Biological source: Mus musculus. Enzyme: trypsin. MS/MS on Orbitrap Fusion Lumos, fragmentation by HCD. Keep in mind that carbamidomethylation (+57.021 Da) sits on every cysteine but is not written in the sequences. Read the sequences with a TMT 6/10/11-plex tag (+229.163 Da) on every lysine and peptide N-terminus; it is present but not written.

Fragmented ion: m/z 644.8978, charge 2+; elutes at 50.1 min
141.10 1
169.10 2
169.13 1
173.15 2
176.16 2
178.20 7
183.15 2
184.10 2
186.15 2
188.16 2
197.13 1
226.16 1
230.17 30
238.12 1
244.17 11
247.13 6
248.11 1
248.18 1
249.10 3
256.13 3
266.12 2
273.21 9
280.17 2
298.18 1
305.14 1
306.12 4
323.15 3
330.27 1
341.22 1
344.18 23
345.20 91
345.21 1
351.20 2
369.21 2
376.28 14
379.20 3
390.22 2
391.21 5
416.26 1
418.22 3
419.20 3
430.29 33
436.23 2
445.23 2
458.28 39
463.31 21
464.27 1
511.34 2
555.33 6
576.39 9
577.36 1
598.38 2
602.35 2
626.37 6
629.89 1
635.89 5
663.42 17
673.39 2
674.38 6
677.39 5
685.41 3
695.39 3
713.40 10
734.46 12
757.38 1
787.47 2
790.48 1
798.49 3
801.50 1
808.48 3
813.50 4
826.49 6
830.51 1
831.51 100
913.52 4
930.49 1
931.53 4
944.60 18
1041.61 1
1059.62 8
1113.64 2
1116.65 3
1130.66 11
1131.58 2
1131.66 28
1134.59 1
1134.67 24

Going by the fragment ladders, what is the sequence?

The precursor's neutral mass is 1287.781 Da, given m/z 644.8978 and charge 2+.

Stepping through the y ions from the C-terminus, beginning from water plus a proton (19.018):
y1 376.28: +357.26 = K(+229.16)
y2 463.31: +87.03 = S
y3 576.39: +113.08 = L/I
y4 663.42: +87.03 = S
y5 734.46: +71.04 = A
y6 831.51: +97.05 = P
y7 944.60: +113.09 = L/I
From the last y ion to the whole peptide (MH+): 344.19 = D with the terminal +229.16

b ions: N-terminus first, starting mass one proton (1.007):
b1 345.20: +344.19 = D with the terminal +229.16
b2 458.28: +113.08 = L/I
b3 555.33: +97.05 = P
b4 626.37: +71.04 = A
b5 713.40: +87.03 = S
b6 826.49: +113.09 = L/I
b7 913.52: +87.03 = S
From the last b ion up to MH+ less water: 357.26 = K(+229.16)

Answer: the peptide is DIPASLSK, with calculated mass 1287.780 Da. The masses do not tell L from I, so that choice is not read from the ladders.

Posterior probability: 0.99
Marked peaks: {"PA-CO internal": 141.10, "PA internal": 169.10, "whole tag": 230.17, "PAS-H2O internal": 238.12, "PAS internal": 256.13, "b1": 345.20, "IPAS internal": 369.21, "y1": 376.28, "y6^2": 416.26, "a2": 430.29, "b2": 458.28, "y2": 463.31, "b3": 555.33, "y3": 576.39, "a4": 598.38, "b4": 626.37, "precursor-H2O^2": 635.89, "y4": 663.42, "a5": 685.41, "b5-H2O": 695.39, "b5": 713.40, "y5": 734.46, "a6": 798.49, "b6-H2O": 808.48, "y6-H2O": 813.50, "b6": 826.49, "y6": 831.51, "b7": 913.52, "y7": 944.60}